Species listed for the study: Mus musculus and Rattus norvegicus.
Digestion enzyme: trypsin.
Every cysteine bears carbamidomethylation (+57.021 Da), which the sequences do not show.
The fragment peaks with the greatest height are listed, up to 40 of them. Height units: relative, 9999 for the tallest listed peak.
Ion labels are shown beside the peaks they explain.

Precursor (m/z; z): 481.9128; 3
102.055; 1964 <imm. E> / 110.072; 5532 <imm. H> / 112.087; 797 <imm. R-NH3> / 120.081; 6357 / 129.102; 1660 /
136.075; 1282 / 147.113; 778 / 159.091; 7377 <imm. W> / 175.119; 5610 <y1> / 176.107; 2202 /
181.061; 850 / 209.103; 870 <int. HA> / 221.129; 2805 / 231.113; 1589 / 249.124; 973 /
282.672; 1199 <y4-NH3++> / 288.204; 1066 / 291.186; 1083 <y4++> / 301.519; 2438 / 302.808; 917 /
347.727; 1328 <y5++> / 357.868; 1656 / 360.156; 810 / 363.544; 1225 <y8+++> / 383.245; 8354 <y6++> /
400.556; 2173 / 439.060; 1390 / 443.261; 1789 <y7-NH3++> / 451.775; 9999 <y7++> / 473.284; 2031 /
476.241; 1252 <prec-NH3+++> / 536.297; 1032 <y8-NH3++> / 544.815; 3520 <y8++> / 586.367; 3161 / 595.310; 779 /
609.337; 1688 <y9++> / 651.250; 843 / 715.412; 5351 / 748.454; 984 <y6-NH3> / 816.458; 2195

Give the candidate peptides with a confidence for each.
(pyro)-QDEWHALHLRR
Confidence: 99%